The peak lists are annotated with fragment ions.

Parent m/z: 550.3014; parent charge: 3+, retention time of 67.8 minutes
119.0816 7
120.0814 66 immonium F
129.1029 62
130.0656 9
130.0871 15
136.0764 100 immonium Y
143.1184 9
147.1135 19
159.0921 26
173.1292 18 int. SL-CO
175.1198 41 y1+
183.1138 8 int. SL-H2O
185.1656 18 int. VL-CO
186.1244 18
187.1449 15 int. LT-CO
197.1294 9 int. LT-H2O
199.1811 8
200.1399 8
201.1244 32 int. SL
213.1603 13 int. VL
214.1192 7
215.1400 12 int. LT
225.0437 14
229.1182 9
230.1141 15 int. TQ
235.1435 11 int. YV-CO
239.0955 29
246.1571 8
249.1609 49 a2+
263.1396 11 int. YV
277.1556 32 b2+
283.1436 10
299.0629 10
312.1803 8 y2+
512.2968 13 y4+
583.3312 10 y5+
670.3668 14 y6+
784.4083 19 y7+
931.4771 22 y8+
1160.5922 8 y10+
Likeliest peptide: IYVLTQFNSASLHR
Reliability: near certain
Explained intensity: 67%
Residues the ladder does not order: I1-Y2, V3-L4, T5-Q6, S11-L12

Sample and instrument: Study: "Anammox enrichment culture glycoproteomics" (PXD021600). The study's record names Candidatus Kuenenia stuttgartensis and Candidatus Brocadia sapporoensis. Sample details: material: enrichment culture biomass. The proteins underwent trypsin digestion. The fragmentation method was HCD, and the measurements were made on Q Exactive.